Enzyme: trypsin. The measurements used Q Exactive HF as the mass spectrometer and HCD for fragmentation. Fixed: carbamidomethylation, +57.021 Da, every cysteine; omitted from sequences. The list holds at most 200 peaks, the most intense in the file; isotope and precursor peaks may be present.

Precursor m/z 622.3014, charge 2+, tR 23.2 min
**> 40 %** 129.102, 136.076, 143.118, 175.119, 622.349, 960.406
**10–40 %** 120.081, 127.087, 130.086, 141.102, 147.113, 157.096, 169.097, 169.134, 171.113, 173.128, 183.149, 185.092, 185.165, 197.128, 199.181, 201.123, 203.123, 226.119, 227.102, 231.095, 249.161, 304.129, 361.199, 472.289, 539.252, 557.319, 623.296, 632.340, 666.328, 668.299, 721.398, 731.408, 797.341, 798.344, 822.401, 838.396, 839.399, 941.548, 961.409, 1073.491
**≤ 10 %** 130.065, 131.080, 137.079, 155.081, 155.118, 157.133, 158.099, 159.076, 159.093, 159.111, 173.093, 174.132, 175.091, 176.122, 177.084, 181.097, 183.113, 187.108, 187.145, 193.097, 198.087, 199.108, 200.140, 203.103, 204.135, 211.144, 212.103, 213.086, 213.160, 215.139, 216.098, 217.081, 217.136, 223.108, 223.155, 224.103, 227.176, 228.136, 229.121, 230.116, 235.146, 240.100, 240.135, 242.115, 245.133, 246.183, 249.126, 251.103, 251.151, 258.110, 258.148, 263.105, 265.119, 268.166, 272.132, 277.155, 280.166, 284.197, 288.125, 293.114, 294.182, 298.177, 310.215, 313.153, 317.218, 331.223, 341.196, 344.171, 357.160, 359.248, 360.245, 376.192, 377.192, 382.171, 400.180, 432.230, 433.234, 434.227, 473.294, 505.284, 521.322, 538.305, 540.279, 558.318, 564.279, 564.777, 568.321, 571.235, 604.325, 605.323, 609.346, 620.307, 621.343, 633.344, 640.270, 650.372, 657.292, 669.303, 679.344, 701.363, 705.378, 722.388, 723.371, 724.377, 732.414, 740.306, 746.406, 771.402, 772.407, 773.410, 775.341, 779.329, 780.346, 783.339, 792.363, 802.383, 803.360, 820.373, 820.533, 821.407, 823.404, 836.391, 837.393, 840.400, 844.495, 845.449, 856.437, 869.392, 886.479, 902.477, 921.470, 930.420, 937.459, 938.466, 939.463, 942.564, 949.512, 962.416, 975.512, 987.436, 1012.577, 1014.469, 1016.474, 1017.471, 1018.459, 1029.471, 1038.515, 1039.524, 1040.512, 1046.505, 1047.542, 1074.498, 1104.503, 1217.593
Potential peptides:
1. GIIYEEYSNR 0.99
Calculated mass: 1242.5881 Da; Mass error: +0.1 ppm; Share of listed intensity explained: 24%; Cleavages seen: 7 of 9; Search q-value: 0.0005; Neutral mass: 1242.588 Da
What each peak is:
136.076,imm Y
137.079,imm Y iso1
143.118,a_2+
171.113,b_2+
175.119,y_1+
176.122,y_1+ iso1
272.132,y_2-NH3+
284.197,b_3+
376.192,y_3+
539.252,y_4+
668.299,y_5+
669.303,y_5+ iso1
779.329,y_6-H2O+
797.341,y_6+
798.344,y_6+ iso1
960.406,y_7+
961.409,y_7+ iso1
962.416,y_7+ iso2
1073.491,y_8+
1074.498,y_8+ iso1